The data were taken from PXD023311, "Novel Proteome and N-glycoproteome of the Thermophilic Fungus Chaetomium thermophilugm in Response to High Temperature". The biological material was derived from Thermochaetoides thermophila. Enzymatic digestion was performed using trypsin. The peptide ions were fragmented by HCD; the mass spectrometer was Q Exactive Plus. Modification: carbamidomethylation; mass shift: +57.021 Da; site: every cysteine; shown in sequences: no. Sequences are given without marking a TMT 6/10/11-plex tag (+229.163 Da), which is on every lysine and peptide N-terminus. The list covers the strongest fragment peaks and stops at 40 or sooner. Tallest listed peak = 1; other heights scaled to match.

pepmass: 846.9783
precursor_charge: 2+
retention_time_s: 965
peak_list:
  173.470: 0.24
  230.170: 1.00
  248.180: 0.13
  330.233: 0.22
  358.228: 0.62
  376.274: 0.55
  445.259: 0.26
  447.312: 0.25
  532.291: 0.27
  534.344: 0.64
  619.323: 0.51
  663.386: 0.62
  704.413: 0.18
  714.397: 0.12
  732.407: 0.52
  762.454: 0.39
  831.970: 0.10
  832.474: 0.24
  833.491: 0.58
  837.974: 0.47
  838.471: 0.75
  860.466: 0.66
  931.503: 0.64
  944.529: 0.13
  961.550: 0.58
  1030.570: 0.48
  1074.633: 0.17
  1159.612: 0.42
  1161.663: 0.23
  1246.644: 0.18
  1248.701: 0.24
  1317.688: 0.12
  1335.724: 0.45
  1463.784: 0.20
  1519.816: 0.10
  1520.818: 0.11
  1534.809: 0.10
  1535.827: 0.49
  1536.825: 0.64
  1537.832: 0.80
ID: QSSSIQAVESAK (prob. 0.99)
Modifications: only the fixed ones
Elemental formula: C66[13C]8H127N17[15N]2O25
Precursor mass error: -2.3 ppm
Explained intensity: 81%
Bonds covered: 11 of 11
Taxon: Chaetomium thermophilum
Residues whose order the peaks leave open: none
Ion assignments:
230.17	whole tag
330.23	a1
358.23	b1
376.27	y1
445.26	b2
447.31	y2
532.29	b3
534.34	y3
619.32	b4
663.39	y4
704.41	a5
714.40	b5-H2O
732.41	b5
762.45	y5
832.47	a6
833.49	y6
837.97	precursor-H2O 2+
838.47	precursor-NH3 2+
860.47	b6
931.50	b7
944.53	y7-NH3
961.55	y7
1030.57	b8
1074.63	y8
1159.61	b9
1161.66	y9
1246.64	b10
1248.70	y10
1317.69	b11
1335.72	y11